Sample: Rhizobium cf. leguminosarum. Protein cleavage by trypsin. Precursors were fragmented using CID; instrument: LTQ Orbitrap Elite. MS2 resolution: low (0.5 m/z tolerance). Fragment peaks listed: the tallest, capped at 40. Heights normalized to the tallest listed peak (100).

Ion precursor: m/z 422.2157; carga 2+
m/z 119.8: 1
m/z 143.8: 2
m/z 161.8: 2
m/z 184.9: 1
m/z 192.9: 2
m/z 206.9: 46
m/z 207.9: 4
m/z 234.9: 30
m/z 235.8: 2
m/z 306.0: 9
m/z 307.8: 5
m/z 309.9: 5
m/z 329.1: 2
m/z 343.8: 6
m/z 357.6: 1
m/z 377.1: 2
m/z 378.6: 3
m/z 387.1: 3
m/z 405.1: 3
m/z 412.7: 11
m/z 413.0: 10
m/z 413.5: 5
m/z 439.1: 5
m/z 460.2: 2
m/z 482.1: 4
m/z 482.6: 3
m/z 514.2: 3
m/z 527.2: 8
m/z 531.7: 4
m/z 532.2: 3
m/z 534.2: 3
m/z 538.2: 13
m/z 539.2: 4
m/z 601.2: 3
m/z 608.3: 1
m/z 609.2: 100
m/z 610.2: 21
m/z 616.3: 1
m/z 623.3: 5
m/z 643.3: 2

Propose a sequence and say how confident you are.
SFAVEYK, confident

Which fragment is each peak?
{"309.9": "y(2)", "439.1": "y(3)", "538.2": "y(4)", "609.2": "y(5)", "378.6": "y(6)++", "234.9": "b(2)", "306.0": "b(3)", "405.1": "b(4)", "534.2": "b(5)", "387.1": "b(4)-H2O", "206.9": "a(2)", "377.1": "a(4)", "413.0": "precursor-H2O++", "539.2": "y(4) iso1", "610.2": "y(5) iso1"}

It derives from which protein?
Transcriptional regulator (DLJ82_6317, A0A2Z4YUL8, Rhizobium leguminosarum), residues 37 to 43 (shared; other genes: 29).